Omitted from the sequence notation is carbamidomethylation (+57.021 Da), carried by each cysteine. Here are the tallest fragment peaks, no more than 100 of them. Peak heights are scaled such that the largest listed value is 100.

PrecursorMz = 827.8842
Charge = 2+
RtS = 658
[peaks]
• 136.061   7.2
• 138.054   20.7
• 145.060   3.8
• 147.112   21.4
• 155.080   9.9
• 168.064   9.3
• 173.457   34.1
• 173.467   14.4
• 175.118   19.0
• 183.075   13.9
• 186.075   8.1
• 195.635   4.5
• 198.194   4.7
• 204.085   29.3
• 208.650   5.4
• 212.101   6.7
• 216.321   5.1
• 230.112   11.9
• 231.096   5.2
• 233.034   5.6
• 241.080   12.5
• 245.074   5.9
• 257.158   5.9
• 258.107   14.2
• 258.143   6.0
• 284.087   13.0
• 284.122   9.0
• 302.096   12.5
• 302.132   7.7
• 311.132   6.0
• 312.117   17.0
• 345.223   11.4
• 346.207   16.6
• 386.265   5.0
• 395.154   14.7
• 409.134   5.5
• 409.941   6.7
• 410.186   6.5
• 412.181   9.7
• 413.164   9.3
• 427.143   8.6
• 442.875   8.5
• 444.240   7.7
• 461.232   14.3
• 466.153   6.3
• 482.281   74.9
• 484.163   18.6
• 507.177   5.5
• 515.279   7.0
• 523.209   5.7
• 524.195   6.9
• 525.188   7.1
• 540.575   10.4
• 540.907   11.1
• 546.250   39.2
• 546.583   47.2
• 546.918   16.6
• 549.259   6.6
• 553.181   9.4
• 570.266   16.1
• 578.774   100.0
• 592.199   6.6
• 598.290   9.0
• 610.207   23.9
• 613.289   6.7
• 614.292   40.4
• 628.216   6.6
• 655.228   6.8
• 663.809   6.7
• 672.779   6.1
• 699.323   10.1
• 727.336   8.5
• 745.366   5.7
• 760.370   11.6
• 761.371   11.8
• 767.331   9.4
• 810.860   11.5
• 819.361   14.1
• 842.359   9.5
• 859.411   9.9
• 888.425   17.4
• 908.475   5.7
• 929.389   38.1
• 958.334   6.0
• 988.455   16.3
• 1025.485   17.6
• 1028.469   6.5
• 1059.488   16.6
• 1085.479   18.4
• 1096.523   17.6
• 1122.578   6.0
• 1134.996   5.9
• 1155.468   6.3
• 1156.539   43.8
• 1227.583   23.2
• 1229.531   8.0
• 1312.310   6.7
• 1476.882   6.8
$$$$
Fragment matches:
| m/z | ion |
|---|---|
| 175.118 | y1 |
| 230.112 | a2 |
| 241.080 | b2-17 |
| 258.107 | b2 |
| 284.122 | int(EAT-18) |
| 302.132 | int(EAT) |
| 311.132 | b3-18 |
| 312.117 | b3-17 |
| 345.223 | y3 |
| 412.181 | b4-18 |
| 413.164 | b4-17 |
| 482.281 | y4 |
| 613.289 | y10(2+) |
| 663.809 | y11(2+) |
| 699.323 | y12(2+) |
| 760.370 | y6 |
| 767.331 | b7 |
| 819.361 | p-17(2+) |
| 888.425 | y7 |
| 1025.485 | y8 |
| 1096.523 | y9 |
| 1155.468 | b10-18 |
Peptide: QEATEAHQYDHGLR
Estimated confidence: very strong, 99%
Calculated mass: 1653.7495 Da; Mass error: +2.6 ppm; Cleavages seen: 10 of 13

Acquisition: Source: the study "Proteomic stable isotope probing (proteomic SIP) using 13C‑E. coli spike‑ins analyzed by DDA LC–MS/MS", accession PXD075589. Sample details: organism: mouse gut microbiome with Escherichia coli spike-in; material: feces peptides spiked with E. coli peptides; treatment: 13C-labeled E. coli peptide spike-in; dose: 50 atom% 13C. Digestion enzyme: trypsin. Acquisition details: instrument Orbitrap Fusion, fragmentation HCD.